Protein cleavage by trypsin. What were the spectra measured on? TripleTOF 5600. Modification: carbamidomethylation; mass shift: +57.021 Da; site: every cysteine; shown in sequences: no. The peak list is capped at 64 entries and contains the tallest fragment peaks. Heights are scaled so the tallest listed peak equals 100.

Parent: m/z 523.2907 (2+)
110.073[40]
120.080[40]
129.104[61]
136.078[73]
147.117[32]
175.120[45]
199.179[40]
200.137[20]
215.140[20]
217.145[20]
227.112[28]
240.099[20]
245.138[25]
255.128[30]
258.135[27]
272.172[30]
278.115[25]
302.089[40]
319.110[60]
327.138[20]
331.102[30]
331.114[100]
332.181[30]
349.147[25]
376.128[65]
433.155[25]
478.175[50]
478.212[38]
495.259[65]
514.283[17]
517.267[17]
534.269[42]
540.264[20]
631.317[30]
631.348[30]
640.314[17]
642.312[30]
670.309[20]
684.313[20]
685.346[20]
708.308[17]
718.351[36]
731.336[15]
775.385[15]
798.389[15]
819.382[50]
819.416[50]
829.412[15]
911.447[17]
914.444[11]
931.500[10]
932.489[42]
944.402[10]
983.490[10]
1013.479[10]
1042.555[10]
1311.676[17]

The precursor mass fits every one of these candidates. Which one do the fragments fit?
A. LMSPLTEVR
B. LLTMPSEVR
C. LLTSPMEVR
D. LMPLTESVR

C; LLTSPMEVR.

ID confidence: 99%
Interpreted peaks: 819.416 [y7] | 175.120 [y1] | 534.269 [y4] | 932.489 [y8] | 199.179 [a2] | 718.351 [y6] | 631.317 [y5] | 514.283 [p-18(2+)]